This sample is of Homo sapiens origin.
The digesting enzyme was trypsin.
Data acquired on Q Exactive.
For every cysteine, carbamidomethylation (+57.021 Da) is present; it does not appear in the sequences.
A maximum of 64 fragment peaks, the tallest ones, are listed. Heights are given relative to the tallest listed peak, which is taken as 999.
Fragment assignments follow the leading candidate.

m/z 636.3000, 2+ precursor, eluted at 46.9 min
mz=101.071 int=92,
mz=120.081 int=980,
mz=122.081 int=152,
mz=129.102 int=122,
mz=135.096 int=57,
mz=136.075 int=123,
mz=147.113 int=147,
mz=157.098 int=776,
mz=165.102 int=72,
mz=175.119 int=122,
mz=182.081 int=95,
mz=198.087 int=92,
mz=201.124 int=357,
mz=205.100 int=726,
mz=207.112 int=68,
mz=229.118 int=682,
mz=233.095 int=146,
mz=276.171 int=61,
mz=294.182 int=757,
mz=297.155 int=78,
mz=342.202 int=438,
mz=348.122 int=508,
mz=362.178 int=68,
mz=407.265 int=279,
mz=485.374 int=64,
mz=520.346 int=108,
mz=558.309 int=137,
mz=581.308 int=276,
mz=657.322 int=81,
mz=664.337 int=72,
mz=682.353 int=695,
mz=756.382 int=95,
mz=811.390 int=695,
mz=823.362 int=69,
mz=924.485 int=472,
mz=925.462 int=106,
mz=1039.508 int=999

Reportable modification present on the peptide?
No reportable modification.

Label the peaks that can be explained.
y9 at 1039.51 | immonium F at 120.08 | a2 at 205.10 | y6 at 682.35 | y7 at 811.39 | internal DL at 229.12 | b3 at 348.12 | y8 at 924.49 | internal DL-CO at 201.12 | y5 at 581.31 | b2 at 233.10 | y1 at 175.12 | y6-H2O at 664.34 | y2 at 276.17

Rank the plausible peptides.
TMDLETGTFTR
Confidence: 99%
Close rivals: none in contention

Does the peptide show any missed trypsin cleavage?
The peptide contains none.

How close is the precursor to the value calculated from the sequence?
The calculated value is m/z 636.3005, and the resulting error is -0.7 ppm.

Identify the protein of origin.
THO complex subunit 6 (THOC6, Q86W42), residues 152 to 162.